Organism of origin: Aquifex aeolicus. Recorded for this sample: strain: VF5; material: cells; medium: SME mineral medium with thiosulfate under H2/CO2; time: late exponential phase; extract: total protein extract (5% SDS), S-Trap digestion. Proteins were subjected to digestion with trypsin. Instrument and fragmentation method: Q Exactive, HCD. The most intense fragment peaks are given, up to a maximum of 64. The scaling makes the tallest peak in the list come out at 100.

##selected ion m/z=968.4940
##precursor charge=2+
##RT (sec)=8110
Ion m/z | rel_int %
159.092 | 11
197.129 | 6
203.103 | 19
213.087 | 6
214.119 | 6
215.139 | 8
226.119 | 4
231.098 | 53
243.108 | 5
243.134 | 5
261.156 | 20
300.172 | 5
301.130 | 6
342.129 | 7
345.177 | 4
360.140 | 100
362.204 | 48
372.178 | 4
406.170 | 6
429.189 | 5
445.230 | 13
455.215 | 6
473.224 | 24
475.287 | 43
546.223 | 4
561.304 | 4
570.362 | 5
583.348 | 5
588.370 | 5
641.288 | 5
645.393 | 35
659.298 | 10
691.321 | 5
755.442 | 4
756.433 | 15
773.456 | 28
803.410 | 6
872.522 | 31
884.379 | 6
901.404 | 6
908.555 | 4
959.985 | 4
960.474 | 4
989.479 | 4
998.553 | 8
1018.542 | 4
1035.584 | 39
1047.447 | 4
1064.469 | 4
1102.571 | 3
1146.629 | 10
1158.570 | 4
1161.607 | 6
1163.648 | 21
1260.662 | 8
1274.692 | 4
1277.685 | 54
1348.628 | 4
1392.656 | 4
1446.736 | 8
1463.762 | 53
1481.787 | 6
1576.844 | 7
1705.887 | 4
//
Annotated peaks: 261.156 y2 +NK, 362.204 y3 +T, 475.287 y4 +I, 588.370 y5 +I, 645.393 y6 +G, 773.456 y7 +Q, 872.522 y8 +V, 1035.584 y9 +Y, 1163.648 y10 +Q, 1277.685 y11 +N, 1463.762 y12 +W, 1576.844 y13 +I, 1705.887 y14 +E, 231.098 b2 +TE, 360.140 b3 +E, 473.224 b4 +I, 659.298 b5 +W, 901.404 b7 +NQ, 1064.469 b8 +Y, 1348.628 b11 +VQG, 345.177 y3-NH3, 570.362 y5-H2O, 755.442 y7-H2O, 1260.662 y11-NH3, 1446.736 y12-NH3, 213.087 b2-H2O, 342.129 b3-H2O, 455.215 b4-H2O, 641.288 b5-H2O, 884.379 b7-NH3, 1047.447 b8-NH3, 203.103 a2, 445.230 a4, 959.985 precursor-NH3++, 197.129 int(IT-H2O), 215.139 int(IT), 243.108 int(NQ), 243.134 int(EI), 300.172 int(IW), 301.130 int(WN), 372.178 int(EEI), 406.170 int(NQY), 429.189 int(WNQ), 159.092 immonium W
What it could be: {"TEEIWNQYVQGIITNK": "99%"}
Molecular formula: C87H134N22O28 | Bonds covered: 13 of 15 | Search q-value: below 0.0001 | Source protein: DNA-directed RNA polymerase subunit beta' (rpoC, O67763) | Residues: 777-792 | Protein's organism: Aquifex aeolicus | Precursor neutral mass: 1934.973 Da | Stretches of unproven order: T1-E2, N15-K16